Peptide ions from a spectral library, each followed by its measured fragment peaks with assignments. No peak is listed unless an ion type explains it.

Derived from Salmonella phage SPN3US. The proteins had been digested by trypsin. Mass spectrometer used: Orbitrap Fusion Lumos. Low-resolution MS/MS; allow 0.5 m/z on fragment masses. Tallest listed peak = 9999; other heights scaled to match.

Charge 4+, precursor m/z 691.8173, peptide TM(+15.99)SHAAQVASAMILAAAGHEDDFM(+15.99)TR
110.2; 2693 <Imm-H>
120.1; 2812 <Imm-F>
175.2; 1991 <y1>
372.3; 7353 <b7^2+>
421.8; 4716 <b8^2+>
457.4; 3325 <b9^2+>
500.9; 2367 <b10^2+>
533.8; 3816 <y8^2+>
536.3; 1822 <b11^2+>
552.3; 2729 <y4-H2O>
562.2; 3061 <y9^2+>
570.3; 2510 <y4>
615.3; 2800 <b6>
633.5; 6459 <y11^2+>
725.5; 9999 <y13^2+>
743.3; 7997 <b7>
744.3; 2229 <b7 iso1>
782.1; 7577 <y14^2+>
842.4; 4514 <b8>
847.5; 3545 <y15^2+>
883.1; 3200 <y16^2+>
926.5; 4189 <y17^2+>
929.4; 2375 <y7>
962.0; 2015 <y18^2+>
1123.4; 2383 <y9>
Probability: 99%

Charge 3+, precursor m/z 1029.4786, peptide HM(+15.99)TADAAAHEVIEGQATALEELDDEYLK
110.1; 5717 <Imm-H>
129.1; 1669 <y1-H2O>
136.1; 1360 <Imm-Y>
147.2; 1311 <y1>
243.1; 1091 <y2-NH3>
260.3; 1319 <y2>
285.1; 2544 <b2>
423.2; 1233 <y3>
461.8; 3632 <b9^2+>
526.4; 9999 <b10^2+>
552.3; 1416 <y4>
572.2; 1099 <b5>
575.9; 7787 <b11^2+>
632.4; 2912 <b12^2+>
667.3; 1615 <y5>
696.8; 2998 <b13^2+>
714.3; 1632 <b7>
782.4; 1526 <y6>
785.3; 3117 <b8>
786.2; 1509 <b8 iso1>
789.5; 2859 <b15^2+>
825.0; 2502 <b16^2+>
866.5; 1365 <b17-H2O^2+>
875.5; 1183 <b17^2+>
910.9; 1224 <b18^2+>
1024.4; 1178 <y8>
1153.4; 1471 <y9 or b22^2+>
Probability: 99%